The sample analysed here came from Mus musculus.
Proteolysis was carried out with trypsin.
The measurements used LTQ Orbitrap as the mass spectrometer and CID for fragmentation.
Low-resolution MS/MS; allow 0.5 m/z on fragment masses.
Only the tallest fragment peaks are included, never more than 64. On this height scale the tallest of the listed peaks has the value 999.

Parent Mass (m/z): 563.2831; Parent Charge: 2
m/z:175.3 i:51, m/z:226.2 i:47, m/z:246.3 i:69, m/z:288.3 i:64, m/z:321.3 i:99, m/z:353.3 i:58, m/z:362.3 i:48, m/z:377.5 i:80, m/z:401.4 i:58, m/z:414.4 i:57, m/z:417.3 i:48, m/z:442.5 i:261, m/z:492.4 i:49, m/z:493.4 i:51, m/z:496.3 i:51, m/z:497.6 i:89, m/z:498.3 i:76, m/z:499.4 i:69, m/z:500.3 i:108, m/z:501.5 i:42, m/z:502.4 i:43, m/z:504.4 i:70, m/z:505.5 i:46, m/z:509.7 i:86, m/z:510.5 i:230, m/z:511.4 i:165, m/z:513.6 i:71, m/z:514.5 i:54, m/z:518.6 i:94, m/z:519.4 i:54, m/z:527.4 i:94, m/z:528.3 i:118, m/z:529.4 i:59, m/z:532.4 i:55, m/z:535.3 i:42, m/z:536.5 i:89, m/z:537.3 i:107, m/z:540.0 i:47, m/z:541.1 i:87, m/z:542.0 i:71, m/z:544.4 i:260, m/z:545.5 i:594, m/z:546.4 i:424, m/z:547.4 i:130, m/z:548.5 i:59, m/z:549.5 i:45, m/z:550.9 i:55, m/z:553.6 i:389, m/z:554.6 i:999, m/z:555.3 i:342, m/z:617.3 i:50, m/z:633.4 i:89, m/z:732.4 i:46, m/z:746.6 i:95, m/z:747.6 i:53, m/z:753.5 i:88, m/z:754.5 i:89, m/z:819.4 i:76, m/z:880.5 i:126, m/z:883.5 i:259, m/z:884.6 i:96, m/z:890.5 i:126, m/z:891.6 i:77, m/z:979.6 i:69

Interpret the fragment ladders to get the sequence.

Precursor (2+) at m/z 563.2831: neutral mass 1124.552 Da.

y ions: C-terminus first, starting mass water plus a proton (19.018):
y2 246.3: +227.3 = perhaps A + R, or K/Q + V, or L/I + N (order unknown)
y4 504.4: +258.1 = tentatively E + E
y5 633.4: +129.0 = E
y6 746.6: +113.2 = L/I
y7 883.5: +136.9 = H
Subtract the last y ion from the whole peptide (MH+): 242.1 = perhaps E + L/I, or K/Q + N (order unknown)

b series | from N-terminus | start H+ (1.007):
b? 493.4: +492.4 = residues left unassigned
b? 880.5: +387.1 = residues left unassigned
b? 979.6: +99.1 = V
Last b ion to MH+ minus water: 127.9 = K/Q

These singly charged ions give only part of the sequence: [242.1]HLE[258.1]V(K/Q). Any L could be I.

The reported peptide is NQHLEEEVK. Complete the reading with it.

NQ weighs 242.102, for the gap of 242.1.
EE weighs 258.085, for the gap of 258.1.
The whole peptide comes to 1124.546 Da, against 1124.552 measured.

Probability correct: 98%
Labelled peaks: prec-H2O²⁺ at 554.6; y7²⁺ at 442.5; y7 at 883.5; b7 at 880.5; y7 iso1 at 884.6; y6 at 746.6; y5 at 633.4; y4 at 504.4; b8 at 979.6; y2 at 246.3; y6 iso1 at 747.6; b4 at 493.4; b3-H2O at 362.3; b2-NH3 at 226.2